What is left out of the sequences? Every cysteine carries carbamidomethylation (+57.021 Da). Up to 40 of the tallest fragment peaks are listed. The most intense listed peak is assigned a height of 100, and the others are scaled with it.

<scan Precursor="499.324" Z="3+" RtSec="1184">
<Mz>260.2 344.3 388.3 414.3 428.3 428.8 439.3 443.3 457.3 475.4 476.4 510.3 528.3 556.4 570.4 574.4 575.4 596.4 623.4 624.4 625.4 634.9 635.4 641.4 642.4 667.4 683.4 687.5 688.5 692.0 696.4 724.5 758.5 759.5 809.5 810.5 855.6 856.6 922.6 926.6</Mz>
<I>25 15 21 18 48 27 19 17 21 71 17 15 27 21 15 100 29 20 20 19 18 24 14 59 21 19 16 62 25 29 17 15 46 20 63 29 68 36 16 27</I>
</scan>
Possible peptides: {"INKTIAPALVSKKL": "firm, 99%"}
Theoretical neutral mass: 1494.9497 Da
From protein: Alpha-enolase (ENO1, P06733)
Residues: 69-82
Termini: one end was not made by the enzyme
Order not shown by the fragments: K3-T4, K13-L14
Fragment ions: y2 260.2; y3 388.3; y4 475.4; y5 574.4; y6 687.5; y6^2 344.3; y7 758.5; y8 855.6; y8^2 428.3; y9 926.6; y12^2 634.9; y13^2 692.0; b4 457.3; b5 570.4; b6 641.4; b8 809.5; b9 922.6; y5-H2O 556.4; b4-H2O 439.3; b6-H2O 623.4; y4+i 476.4; y5+i 575.4; b6+i 642.4; y6+i 688.5; y7+i 759.5; b8+i 810.5; y8+i 856.6

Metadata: Species: Homo sapiens. Retina homogenised, reduced/alkylated, in-solution digestion with trypsin, chymotrypsin or LysC+AspN; Evosep One C18 (30 samples/day), timsTOF Pro 2, positive mode dda-PASEF. Conditions of this sample: material: neural retina; clinical group: healthy (no visual impairment). Proteins were cut into peptides with chymotrypsin. The peptides were measured on timsTOF Pro 2. Fragment m/z values are accurate only to about 0.5.